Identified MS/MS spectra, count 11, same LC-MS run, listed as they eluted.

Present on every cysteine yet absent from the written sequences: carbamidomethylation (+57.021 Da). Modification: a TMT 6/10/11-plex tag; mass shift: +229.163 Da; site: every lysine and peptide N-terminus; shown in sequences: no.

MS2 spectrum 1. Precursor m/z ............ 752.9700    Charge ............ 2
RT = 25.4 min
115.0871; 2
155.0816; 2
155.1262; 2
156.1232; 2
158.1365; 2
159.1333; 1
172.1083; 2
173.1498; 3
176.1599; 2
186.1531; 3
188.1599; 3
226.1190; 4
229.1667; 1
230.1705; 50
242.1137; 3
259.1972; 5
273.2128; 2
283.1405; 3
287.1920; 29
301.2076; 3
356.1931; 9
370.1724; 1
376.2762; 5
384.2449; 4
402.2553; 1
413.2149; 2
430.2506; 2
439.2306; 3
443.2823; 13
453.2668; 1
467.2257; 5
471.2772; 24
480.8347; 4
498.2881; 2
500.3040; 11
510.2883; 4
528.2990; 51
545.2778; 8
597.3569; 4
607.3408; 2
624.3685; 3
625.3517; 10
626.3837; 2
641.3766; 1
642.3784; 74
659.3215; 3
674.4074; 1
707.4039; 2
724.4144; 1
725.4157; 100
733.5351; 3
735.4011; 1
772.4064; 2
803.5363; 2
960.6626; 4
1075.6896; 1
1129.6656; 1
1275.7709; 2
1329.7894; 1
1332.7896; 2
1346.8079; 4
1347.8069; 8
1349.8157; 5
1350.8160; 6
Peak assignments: 376.2762: y1 | 733.5351: y2 | 960.6626: y4 | 480.8347: y4^2 | 1075.6896: y5 | 301.2076: b1 | 430.2506: b2 | 545.2778: b3 | 659.3215: b4 | 772.4064: b5 | 1129.6656: b6 | 273.2128: a1 | 402.2553: a2 | 230.1705: tag ion
Sequences that fit:
  AEDNLKK, 90%
Modified residues: only the fixed ones | Formula: C58[13C]12H120N13[15N]3O19

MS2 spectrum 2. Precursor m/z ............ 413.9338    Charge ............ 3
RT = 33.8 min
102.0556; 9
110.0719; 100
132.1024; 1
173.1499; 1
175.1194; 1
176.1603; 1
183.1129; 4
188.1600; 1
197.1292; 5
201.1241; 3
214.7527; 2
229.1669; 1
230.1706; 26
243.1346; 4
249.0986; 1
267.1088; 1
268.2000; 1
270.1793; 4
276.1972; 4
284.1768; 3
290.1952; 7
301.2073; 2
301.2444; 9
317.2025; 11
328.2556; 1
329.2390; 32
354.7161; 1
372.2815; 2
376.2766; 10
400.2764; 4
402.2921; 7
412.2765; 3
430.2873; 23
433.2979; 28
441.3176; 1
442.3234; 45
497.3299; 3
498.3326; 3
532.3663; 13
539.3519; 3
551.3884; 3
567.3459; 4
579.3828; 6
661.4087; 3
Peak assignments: 376.2766: y1 | 433.2979: y2 | 532.3663: y3 | 661.4087: y4 | 329.2390: b1 | 442.3234: b2 | 579.3828: b3 | 290.1952: b3^2 | 354.7161: b4^2 | 301.2444: a1 | 551.3884: a3 | 249.0986: internal HE-H2O | 267.1088: internal HE | 102.0556: immonium E | 110.0719: immonium H | 230.1706: tag ion
Sequences that fit:
  VIHEVGK, 99%
Modified residues: only the fixed ones | Formula: C51[13C]8H100N12[15N]2O14

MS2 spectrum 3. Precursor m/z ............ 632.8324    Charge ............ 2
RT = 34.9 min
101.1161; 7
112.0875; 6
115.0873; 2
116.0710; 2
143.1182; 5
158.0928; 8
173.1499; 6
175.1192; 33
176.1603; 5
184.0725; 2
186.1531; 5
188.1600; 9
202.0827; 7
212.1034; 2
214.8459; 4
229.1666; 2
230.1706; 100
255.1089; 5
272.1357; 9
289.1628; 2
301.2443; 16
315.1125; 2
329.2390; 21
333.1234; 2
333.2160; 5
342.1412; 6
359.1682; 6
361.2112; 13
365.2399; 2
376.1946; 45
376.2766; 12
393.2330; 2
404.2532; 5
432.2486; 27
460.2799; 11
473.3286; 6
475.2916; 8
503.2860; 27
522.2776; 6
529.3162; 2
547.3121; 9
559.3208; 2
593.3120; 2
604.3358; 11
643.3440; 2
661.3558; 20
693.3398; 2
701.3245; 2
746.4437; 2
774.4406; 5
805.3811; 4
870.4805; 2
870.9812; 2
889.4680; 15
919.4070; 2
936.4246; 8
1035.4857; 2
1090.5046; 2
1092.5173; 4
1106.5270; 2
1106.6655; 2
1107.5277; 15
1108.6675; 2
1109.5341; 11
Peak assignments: 175.1192: y1 | 289.1628: y2 | 376.1946: y3 | 805.3811: y7 | 936.4246: y8 | 329.2390: b1 | 460.2799: b2 | 547.3121: b3 | 661.3558: b4 | 774.4406: b5 | 889.4680: b6 | 158.0928: y1-NH3 | 272.1357: y2-NH3 | 359.1682: y3-NH3 | 701.3245: y6-NH3 | 643.3440: b4-H2O | 301.2443: a1 | 746.4437: a5 | 315.1125: internal MSN-H2O | 333.1234: internal MSN | 112.0875: immonium R-NH3 | 230.1706: tag ion
Sequences that fit:
  VMSNLDSNR, 99%
Modified residues: only the fixed ones | Formula: C48[13C]4H90N15[15N]O18S

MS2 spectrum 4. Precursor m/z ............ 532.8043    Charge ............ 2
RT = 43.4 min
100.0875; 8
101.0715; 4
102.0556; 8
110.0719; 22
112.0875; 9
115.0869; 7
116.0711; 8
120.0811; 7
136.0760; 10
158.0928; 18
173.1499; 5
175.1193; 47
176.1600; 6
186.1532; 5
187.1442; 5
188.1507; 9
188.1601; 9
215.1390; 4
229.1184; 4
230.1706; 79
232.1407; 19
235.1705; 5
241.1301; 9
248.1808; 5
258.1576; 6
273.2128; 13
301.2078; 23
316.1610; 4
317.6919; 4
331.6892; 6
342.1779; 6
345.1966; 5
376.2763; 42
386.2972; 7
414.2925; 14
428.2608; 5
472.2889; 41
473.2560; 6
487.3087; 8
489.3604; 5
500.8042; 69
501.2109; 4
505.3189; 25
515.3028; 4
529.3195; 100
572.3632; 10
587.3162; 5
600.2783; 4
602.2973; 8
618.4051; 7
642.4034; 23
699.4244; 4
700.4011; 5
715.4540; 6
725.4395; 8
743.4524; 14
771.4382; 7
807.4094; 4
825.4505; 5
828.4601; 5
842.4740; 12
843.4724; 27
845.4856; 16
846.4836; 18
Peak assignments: 175.1193: y1 | 301.2078: b1 | 414.2925: b2 | 529.3195: b3 | 642.4034: b4 | 743.4524: b5 | 158.0928: y1-NH3 | 258.1576: y2-CH4SO | 472.2889: y4-CH4SO | 587.3162: y5-CH4SO | 700.4011: y6-CH4SO | 725.4395: b5-H2O | 273.2128: a1 | 386.2972: a2 | 715.4540: a5 | 500.8042: precursor-CH4SO^2 | 112.0875: immonium R-NH3 | 230.1706: tag ion
Sequences that fit:
  ALDLTM(+15.99)R, 98%
Modified residues: oxidation on M6 | Formula: C42[13C]4H82N11[15N]O14S

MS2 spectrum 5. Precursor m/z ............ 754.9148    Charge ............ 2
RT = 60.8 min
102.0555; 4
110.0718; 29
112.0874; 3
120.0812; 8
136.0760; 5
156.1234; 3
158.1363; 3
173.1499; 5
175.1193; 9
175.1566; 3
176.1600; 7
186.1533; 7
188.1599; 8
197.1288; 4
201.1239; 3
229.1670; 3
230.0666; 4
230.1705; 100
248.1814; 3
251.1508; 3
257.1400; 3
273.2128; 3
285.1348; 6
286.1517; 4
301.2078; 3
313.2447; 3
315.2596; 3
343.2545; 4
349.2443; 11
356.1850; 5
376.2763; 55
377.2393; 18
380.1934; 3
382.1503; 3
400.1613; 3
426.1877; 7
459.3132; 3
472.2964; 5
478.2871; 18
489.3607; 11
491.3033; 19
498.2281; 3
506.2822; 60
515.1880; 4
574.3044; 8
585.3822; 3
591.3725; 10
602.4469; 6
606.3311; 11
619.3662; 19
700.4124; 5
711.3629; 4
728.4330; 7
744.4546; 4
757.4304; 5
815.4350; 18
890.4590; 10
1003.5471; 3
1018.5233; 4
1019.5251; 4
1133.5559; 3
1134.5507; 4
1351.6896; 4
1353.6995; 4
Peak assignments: 376.2763: y1 | 491.3033: y2 | 606.3311: y3 | 890.4590: y5 | 1003.5471: y6 | 377.2393: b1 | 506.2822: b2 | 619.3662: b3 | 1018.5233: b6 | 1133.5559: b7 | 349.2443: a1 | 478.2871: a2 | 591.3725: a3 | 251.1508: internal IH | 257.1400: internal HF-CO | 285.1348: internal HF | 380.1934: internal EIH | 400.1613: internal HFD | 515.1880: internal HFDD | 102.0555: immonium E | 110.0718: immonium H | 120.0812: immonium F | 230.1705: tag ion | 1019.5251: b6+i | 1134.5507: b7+i
Sequences that fit:
  FEIHFDDK, 99%
Modified residues: only the fixed ones | Formula: C65[13C]8H107N13[15N]2O19

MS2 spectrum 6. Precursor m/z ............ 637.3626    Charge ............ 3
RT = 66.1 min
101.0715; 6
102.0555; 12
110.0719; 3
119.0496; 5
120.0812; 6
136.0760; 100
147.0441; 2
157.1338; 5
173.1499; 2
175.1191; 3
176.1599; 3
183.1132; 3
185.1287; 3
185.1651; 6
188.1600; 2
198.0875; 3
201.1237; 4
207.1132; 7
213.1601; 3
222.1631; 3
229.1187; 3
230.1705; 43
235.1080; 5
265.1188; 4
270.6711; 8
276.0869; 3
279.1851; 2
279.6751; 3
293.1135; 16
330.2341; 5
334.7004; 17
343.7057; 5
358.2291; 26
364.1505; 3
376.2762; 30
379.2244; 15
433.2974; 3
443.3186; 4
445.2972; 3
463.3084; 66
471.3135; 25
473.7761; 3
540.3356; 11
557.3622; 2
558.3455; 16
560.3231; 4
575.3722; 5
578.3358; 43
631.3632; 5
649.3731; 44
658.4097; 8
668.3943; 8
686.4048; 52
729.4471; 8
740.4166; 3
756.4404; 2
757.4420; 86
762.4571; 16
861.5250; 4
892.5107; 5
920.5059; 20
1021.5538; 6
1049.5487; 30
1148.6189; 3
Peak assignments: 376.2762: y1 | 463.3084: y2 | 578.3358: y3 | 649.3731: y4 | 762.4571: y5 | 861.5250: y6 | 358.2291: b1 | 471.3135: b2 | 558.3455: b3 | 686.4048: b4 | 757.4420: b5 | 920.5059: b6 | 1049.5487: b7 | 1148.6189: b8 | 445.2972: y2-H2O | 560.3231: y3-H2O | 540.3356: b3-H2O | 668.3943: b4-H2O | 740.4166: b5-NH3 | 330.2341: a1 | 443.3186: a2 | 658.4097: a4 | 729.4471: a5 | 892.5107: a6 | 1021.5538: a7 | 631.3632: precursor-H2O^3 | 157.1338: internal LA-CO | 183.1132: internal IS-H2O | 185.1287: internal LA | 185.1651: internal VL-CO | 201.1237: internal IS | 207.1132: internal AY-CO | 213.1601: internal VL | 229.1187: internal EV | 235.1080: internal AY | 265.1188: internal YE-CO | 293.1135: internal YE | 364.1505: internal AYE | 101.0715: immonium Q | 102.0555: immonium E | 136.0760: immonium Y | 230.1705: tag ion
Sequences that fit:
  QISQAYEVLADSK, 99%
Modified residues: only the fixed ones | Formula: C79[13C]8H142N18[15N]2O27

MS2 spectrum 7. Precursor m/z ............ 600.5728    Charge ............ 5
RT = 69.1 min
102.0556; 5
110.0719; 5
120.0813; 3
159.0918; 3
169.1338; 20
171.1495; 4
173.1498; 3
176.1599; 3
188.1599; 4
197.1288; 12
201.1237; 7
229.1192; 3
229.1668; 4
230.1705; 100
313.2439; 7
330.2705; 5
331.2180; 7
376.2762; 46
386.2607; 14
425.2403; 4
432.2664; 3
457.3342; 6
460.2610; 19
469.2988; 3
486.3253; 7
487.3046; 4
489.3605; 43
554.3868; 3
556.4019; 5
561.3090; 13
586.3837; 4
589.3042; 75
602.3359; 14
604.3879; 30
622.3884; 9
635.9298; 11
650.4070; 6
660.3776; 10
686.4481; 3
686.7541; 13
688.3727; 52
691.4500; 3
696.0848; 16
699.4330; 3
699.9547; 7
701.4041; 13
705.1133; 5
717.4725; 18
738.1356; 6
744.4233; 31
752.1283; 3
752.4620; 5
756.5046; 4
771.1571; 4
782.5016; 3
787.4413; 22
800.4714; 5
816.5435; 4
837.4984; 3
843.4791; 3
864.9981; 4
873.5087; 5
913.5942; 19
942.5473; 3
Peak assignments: 376.2762: y1 | 489.3605: y2 | 604.3879: y3 | 717.4725: y4 | 816.5435: y5 | 913.5942: y6 | 635.9298: y7^2 | 699.9547: y8^2 | 756.5046: y9^2 | 705.1133: y12^3 | 738.1356: y13^3 | 771.1571: y14^3 | 331.2180: b1 | 460.2610: b2 | 589.3042: b3 | 688.3727: b4 | 787.4413: b5 | 622.3884: b7^2 | 744.4233: b9^2 | 864.9981: b11^2 | 696.0848: b12^3 | 837.4984: b16^3 | 691.4500: y8-NH3^2 | 432.2664: a2 | 561.3090: a3 | 660.3776: a4 | 169.1338: internal PV-CO | 197.1288: internal PV | 201.1237: internal EV-CO | 229.1192: internal EV | 425.2403: internal PVLD | 457.3342: internal VK | 486.3253: internal QK | 554.3868: internal KPV | 556.4019: internal VVK | 602.3359: internal KED | 701.4041: internal VKED | 102.0556: immonium E | 230.1705: tag ion
Sequences that fit:
  TEEVVVKEDLQKPVLDLK, 99%
Modified residues: only the fixed ones | Formula: C125[13C]16H240N26[15N]4O39

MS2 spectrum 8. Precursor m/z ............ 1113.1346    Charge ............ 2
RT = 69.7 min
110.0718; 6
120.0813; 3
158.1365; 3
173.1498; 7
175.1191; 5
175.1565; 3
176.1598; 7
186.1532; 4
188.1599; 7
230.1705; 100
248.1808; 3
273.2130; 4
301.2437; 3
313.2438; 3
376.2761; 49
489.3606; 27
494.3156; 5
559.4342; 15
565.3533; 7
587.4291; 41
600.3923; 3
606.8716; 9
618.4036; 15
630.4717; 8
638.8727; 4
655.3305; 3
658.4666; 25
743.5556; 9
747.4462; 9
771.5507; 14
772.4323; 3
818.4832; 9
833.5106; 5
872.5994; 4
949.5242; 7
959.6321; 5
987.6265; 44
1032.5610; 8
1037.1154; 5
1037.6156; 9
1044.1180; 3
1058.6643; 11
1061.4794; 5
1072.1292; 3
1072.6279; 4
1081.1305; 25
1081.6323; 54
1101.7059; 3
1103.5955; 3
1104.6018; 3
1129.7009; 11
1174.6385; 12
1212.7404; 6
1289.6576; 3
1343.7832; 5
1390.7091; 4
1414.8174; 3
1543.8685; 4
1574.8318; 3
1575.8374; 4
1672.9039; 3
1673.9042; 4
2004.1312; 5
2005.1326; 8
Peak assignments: 376.2761: y1 | 489.3606: y2 | 618.4036: y3 | 747.4462: y4 | 818.4832: y5 | 949.5242: y6 | 587.4291: b1 | 658.4666: b2 | 771.5507: b3 | 872.5994: b4 | 987.6265: b5 | 1058.6643: b6 | 1129.7009: b7 | 565.3533: b7^2 | 638.8727: b8^2 | 600.3923: y3-H2O | 1032.5610: y7-CH4SO | 1103.5955: y8-CH4SO | 1174.6385: y9-CH4SO | 1289.6576: y10-CH4SO | 1390.7091: y11-CH4SO | 1574.8318: y13-CH4SO | 1212.7404: b8-CH4SO | 1343.7832: b9-CH4SO | 1414.8174: b10-CH4SO | 1672.9039: b12-CH4SO | 559.4342: a1 | 630.4717: a2 | 743.5556: a3 | 959.6321: a5 | 1101.7059: a7 | 1081.1305: precursor-CH4SO^2 | 230.1705: tag ion | 1081.6323: precursor-CH4SO^2+i | 1104.6018: y8-CH4SO+i | 1575.8374: y13-CH4SO+i | 1673.9042: b12-CH4SO+i
Sequences that fit:
  KAITDAAM(+15.99)MAEELK, 99%
Modified residues: oxidation on M8 | Formula: C88[13C]12H172N19[15N]3O29S2

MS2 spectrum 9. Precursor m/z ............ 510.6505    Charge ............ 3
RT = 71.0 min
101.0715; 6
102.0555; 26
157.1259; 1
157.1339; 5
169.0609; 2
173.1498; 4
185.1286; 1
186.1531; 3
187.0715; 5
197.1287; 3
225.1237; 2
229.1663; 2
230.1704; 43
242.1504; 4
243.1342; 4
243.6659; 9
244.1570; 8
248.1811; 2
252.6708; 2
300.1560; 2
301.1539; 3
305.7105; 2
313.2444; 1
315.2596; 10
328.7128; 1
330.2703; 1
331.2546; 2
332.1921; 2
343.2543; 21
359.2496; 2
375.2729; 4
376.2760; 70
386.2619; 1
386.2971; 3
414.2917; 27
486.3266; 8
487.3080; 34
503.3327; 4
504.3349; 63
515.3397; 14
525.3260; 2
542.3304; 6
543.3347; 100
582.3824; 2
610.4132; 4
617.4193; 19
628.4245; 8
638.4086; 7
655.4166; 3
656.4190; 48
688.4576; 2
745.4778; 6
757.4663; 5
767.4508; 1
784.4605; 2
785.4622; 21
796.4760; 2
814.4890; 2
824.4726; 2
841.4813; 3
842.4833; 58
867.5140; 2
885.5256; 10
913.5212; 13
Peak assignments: 376.2760: y1 | 504.3349: y2 | 252.6708: y2^2 | 617.4193: y3 | 688.4576: y4 | 745.4778: y5 | 343.2543: b1 | 414.2917: b2 | 543.3347: b3 | 656.4190: b4 | 785.4622: b5 | 842.4833: b6 | 913.5212: b7 | 359.2496: y1-NH3 | 486.3266: y2-H2O | 487.3080: y2-NH3 | 244.1570: y2-NH3^2 | 525.3260: b3-H2O | 638.4086: b4-H2O | 767.4508: b5-H2O | 824.4726: b6-H2O | 315.2596: a1 | 386.2971: a2 | 515.3397: a3 | 628.4245: a4 | 757.4663: a5 | 814.4890: a6 | 885.5256: a7 | 157.1339: internal AL-CO | 169.0609: internal EG-H2O | 185.1286: internal AL | 187.0715: internal EG | 225.1237: internal EL-H2O | 242.1504: internal LQ | 243.1342: internal EL | 300.1560: internal LEG | 101.0715: immonium Q | 102.0555: immonium E | 230.1704: tag ion
Sequences that fit:
  LAELEGALQK, 99%
Modified residues: only the fixed ones | Formula: C63[13C]8H122N14[15N]2O20

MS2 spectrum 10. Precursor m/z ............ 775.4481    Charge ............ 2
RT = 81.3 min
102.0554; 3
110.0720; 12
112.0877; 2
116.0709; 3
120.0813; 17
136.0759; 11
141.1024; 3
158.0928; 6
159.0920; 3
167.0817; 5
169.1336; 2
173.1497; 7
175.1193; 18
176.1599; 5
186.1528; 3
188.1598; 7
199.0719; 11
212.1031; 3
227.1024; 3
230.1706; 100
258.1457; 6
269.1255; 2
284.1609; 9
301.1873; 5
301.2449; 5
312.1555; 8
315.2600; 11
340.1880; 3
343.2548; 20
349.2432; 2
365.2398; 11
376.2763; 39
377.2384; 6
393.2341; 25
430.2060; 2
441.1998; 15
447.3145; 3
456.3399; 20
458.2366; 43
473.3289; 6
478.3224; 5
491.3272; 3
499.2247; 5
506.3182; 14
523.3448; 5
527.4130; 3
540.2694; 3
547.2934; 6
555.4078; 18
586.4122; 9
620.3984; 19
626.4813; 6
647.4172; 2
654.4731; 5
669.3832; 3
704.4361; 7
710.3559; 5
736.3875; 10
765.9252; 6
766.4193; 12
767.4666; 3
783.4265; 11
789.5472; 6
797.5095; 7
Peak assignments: 376.2763: y1 | 523.3448: y2 | 620.3984: y3 | 767.4666: y4 | 393.2341: b1 | 506.3182: b2 | 669.3832: b3 | 783.4265: b4 | 365.2398: a1 | 478.3224: a2 | 120.0813: immonium F | 136.0759: immonium Y | 230.1706: tag ion
Sequences that fit:
  YIYNFPFK, 99%
Modified residues: only the fixed ones | Formula: C73[13C]8H114N12[15N]2O16

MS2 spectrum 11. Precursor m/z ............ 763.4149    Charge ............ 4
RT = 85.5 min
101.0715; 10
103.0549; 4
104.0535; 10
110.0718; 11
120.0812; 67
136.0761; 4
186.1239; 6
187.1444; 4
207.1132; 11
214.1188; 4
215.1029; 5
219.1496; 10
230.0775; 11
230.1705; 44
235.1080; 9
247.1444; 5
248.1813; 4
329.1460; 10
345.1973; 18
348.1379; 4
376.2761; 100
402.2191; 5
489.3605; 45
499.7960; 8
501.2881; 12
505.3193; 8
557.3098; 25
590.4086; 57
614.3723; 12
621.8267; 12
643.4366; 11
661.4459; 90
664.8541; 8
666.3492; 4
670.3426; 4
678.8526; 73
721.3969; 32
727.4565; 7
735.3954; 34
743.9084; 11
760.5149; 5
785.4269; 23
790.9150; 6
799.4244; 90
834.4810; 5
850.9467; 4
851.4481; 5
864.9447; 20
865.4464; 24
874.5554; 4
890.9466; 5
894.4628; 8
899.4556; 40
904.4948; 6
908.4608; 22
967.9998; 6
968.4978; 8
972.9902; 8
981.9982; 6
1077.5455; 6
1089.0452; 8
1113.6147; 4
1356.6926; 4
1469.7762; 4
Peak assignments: 376.2761: y1 | 489.3605: y2 | 590.4086: y3 | 661.4459: y4 | 760.5149: y5 | 874.5554: y6 | 345.1973: b1 | 402.2191: b2 | 501.2881: b3 | 614.3723: b4 | 727.4565: b5 | 499.7960: b7^2 | 1113.6147: b8 | 557.3098: b8^2 | 621.8267: b9^2 | 1356.6926: b10 | 678.8526: b10^2 | 1469.7762: b11 | 735.3954: b11^2 | 799.4244: b12^2 | 864.9447: b13^2 | 908.4608: b14^2 | 981.9982: b15^2 | 1089.0452: b17^2 | 643.4366: y4-H2O | 670.3426: b10-NH3^2 | 790.9150: b12-NH3^2 | 899.4556: b14-H2O^2 | 972.9902: b15-H2O^2 | 186.1239: internal NV-CO | 207.1132: internal SF-CO | 214.1188: internal NV | 215.1029: internal VD | 219.1496: internal FV-CO | 230.0775: internal DN | 235.1080: internal SF | 247.1444: internal FV | 329.1460: internal VDN | 101.0715: immonium Q | 104.0535: immonium M | 120.0812: immonium F | 230.1705: tag ion | 865.4464: b13^2+i
Sequences that fit:
  DGVLLRDDENLQMSFVDNVATLK, 99%
Modified residues: only the fixed ones | Formula: C127[13C]8H222N32[15N]2O43S

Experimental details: The sample originates from Mus musculus. Sample conditions: material: skeletal muscle. Protease for the digest: trypsin. Mass spectrometer used: Q Exactive HF.